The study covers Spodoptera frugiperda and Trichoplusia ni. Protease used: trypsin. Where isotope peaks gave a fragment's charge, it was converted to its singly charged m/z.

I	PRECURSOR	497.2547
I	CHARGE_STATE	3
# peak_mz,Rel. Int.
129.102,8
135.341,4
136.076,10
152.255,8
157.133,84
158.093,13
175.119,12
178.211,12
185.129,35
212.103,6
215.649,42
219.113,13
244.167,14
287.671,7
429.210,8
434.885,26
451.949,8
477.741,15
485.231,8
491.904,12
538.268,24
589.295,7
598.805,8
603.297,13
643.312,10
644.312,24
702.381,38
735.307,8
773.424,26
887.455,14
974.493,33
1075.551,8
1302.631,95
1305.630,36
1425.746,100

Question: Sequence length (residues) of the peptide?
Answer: Its length is 14 residues.

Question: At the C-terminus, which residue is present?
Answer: Lysine, written K.

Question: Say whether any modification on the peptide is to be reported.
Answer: No, there is none to report.

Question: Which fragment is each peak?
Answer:
mz,ion
244.167,y2 +PK
702.381,y6
773.424,y7 +A
887.455,y8 +N
974.493,y9 +S
1075.551,y10 +T
538.268,y10 2+
1305.630,y12 +ET
185.129,b2 +AL
603.297,b6
129.102,y1-H2O
644.312,y12-H2O 2+
157.133,a2

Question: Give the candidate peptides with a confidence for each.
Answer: ALETTSNASENKPK
Assignment confidence: almost certain

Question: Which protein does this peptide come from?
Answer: Proteasomal ubiquitin receptor ADRM1 homolog (LOC113501753, A0A7E5WDM3, Trichoplusia ni), residues 391 to 404 (not unique: other genes encoding it, 1).